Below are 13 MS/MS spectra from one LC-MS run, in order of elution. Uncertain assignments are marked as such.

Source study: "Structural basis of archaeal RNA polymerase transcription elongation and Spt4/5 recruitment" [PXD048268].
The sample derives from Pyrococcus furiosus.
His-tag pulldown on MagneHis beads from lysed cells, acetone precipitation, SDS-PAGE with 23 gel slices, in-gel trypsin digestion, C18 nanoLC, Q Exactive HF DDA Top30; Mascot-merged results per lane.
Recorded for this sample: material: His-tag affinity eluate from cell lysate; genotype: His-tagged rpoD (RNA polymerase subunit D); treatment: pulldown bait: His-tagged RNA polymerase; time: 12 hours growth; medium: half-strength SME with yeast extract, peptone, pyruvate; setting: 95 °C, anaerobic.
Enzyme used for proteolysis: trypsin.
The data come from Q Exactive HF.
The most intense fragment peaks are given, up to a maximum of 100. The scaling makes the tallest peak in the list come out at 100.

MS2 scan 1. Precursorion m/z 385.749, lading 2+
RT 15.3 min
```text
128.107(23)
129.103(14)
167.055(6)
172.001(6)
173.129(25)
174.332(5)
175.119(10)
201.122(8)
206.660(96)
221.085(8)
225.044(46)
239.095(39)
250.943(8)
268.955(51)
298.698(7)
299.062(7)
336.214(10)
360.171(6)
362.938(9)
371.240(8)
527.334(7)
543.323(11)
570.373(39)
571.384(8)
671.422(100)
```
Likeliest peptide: VTLRGPK
Probability: 0.55
Peaks accounted for: 129.103 -> y1-H2O; 173.129 -> a2; 201.122 -> b2; 336.214 -> y6++; 371.240 -> int. TLR; 527.334 -> b5; 570.373 -> y5; 671.422 -> y6

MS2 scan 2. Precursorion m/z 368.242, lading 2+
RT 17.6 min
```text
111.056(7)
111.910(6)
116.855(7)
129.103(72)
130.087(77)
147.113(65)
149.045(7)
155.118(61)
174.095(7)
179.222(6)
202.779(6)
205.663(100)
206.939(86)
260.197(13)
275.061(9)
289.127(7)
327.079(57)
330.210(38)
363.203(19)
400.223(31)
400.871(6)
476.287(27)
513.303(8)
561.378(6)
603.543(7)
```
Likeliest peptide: unknown

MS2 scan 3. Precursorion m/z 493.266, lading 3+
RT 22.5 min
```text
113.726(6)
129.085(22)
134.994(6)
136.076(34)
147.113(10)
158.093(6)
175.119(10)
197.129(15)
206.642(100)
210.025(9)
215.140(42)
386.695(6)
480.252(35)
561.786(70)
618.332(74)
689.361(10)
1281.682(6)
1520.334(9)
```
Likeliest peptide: EILYNRGEIQSR
Probability: 0.90
Peaks accounted for: 136.076 -> imm(Y); 158.093 -> y1-NH3; 175.119 -> y1; 215.140 -> a2; 386.695 -> b6-NH3++; 480.252 -> y8++; 561.786 -> y9++; 618.332 -> y10++; 689.361 -> y6

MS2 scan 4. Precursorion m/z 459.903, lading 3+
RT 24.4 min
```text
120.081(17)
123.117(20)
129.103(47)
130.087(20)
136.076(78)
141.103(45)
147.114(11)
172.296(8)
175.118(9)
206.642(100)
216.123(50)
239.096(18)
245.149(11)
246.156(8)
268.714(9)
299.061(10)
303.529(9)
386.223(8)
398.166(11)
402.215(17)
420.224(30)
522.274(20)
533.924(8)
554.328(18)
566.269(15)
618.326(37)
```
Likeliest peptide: no reliable match

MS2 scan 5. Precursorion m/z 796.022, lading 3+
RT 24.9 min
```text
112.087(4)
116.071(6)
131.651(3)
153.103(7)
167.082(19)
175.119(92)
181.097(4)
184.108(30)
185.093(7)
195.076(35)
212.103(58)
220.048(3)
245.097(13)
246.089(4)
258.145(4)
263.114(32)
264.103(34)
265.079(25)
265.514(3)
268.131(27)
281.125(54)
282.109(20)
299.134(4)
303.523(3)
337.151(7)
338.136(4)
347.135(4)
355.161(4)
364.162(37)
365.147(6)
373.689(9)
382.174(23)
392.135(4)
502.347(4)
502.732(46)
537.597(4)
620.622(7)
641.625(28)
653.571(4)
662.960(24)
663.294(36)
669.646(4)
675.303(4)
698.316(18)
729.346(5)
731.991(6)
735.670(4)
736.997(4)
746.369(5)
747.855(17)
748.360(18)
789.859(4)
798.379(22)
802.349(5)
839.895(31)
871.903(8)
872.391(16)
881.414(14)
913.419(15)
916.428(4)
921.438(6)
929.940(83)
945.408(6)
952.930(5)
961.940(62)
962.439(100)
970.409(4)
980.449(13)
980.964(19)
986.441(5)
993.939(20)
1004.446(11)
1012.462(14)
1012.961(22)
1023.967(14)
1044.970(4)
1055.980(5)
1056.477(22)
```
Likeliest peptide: NPSTPM(ox)M(ox)TVYLDEEHRYDR
Probability: 0.99
Peaks accounted for: 112.087 -> imm(R-NH3); 175.119 -> y1; 184.108 -> a2; 195.076 -> b2-NH3; 212.103 -> b2; 281.125 -> b3-H2O; 282.109 -> b3-NH3; 299.134 -> b3; 373.689 -> y5++; 382.174 -> b4-H2O; 392.135 -> int. PM(ox)M(ox); 502.732 -> y7++; 698.316 -> y10++; 729.346 -> y5-NH3; 746.369 -> y5; 747.855 -> y11++; 748.360 -> y11++ 13C; 789.859 -> y12-NH3++; 798.379 -> y12++; 839.895 -> y13-CH4SO++; 871.903 -> y13++; 913.419 -> y14-CH4SO++; 945.408 -> y14++; 961.940 -> y15-CH4SO++; 962.439 -> y15-CH4SO++ 13C; 986.441 -> y7-H2O; 993.939 -> y15++; 1004.446 -> y7

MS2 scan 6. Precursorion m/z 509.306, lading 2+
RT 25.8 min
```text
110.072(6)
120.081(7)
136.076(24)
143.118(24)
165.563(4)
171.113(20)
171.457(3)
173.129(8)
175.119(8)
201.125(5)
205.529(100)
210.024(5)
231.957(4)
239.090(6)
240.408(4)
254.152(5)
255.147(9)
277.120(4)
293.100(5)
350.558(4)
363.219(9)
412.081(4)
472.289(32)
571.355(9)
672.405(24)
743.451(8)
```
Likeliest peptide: no peptide assigned

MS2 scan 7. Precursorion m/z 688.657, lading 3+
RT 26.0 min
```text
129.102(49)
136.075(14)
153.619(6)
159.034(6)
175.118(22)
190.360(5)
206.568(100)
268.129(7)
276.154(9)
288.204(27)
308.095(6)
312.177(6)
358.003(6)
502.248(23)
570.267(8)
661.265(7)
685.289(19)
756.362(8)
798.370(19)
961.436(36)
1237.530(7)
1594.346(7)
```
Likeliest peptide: KNPSTPMM(ox)TVYLDEEHR
Probability: 0.60
Close rivals: KNPSTPM(ox)MTVYLDEEHR, 0.30
Too few site-determining ions to place the modification firmly.
Peaks accounted for, assuming the first: 136.075 -> imm(Y); 175.118 -> y1; 312.177 -> y2; 570.267 -> y4; 661.265 -> int. PSTPMM(ox); 685.289 -> y5; 756.362 -> b7; 798.370 -> y6; 961.436 -> y7

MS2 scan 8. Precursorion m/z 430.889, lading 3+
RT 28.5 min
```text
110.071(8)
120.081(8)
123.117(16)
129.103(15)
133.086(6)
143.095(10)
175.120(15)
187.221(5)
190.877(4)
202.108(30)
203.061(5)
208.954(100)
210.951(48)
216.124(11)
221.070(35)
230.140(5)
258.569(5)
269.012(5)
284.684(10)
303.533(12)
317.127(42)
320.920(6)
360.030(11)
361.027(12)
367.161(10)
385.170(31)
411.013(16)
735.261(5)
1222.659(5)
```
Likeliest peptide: no peptide assigned

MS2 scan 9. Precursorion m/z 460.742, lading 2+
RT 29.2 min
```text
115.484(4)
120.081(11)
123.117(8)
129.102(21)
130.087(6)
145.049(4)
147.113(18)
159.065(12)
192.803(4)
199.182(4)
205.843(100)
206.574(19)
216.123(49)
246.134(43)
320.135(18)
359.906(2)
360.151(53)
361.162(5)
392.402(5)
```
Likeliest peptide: not identified

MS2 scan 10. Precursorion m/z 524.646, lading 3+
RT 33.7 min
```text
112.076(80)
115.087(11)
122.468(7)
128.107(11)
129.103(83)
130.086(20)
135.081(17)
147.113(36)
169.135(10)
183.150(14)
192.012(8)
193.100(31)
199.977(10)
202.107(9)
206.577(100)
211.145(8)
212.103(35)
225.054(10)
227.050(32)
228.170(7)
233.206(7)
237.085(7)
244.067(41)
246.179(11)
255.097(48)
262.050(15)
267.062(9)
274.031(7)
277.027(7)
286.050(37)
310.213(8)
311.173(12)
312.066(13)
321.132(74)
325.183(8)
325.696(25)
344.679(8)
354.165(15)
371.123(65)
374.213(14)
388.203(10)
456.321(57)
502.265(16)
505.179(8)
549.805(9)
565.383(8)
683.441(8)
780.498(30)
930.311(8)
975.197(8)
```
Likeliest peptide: unknown

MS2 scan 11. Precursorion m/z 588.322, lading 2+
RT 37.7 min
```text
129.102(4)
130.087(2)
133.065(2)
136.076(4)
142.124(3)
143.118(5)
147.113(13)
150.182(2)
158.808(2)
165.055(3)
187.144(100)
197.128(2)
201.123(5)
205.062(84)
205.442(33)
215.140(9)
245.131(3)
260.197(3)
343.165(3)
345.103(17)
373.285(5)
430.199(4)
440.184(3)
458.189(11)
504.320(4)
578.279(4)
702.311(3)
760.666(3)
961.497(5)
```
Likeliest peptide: unidentified

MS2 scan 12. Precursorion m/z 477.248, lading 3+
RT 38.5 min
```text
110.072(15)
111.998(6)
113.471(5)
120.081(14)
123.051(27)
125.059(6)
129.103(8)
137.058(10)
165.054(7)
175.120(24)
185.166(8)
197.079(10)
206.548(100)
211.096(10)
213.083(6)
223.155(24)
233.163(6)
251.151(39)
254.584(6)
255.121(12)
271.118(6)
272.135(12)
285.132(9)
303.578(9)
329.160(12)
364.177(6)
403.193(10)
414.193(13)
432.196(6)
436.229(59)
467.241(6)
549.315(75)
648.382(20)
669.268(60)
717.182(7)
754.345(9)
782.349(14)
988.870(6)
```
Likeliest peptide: HLMDGDIVLFNR
Probability: 0.99
Peaks accounted for: 110.072 -> imm(H); 120.081 -> imm(F); 175.120 -> y1; 223.155 -> a2; 251.151 -> b2; 272.135 -> y2-NH3; 364.177 -> b3-H2O; 436.229 -> y3; 549.315 -> y4; 648.382 -> y5; 669.268 -> b6; 782.349 -> b7

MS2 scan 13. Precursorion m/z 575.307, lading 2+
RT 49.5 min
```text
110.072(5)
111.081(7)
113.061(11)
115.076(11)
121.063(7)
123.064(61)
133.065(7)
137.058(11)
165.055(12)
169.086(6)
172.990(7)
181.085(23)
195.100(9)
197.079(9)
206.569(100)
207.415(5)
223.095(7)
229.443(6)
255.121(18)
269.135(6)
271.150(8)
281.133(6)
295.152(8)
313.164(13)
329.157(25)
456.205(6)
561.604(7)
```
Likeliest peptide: no reliable match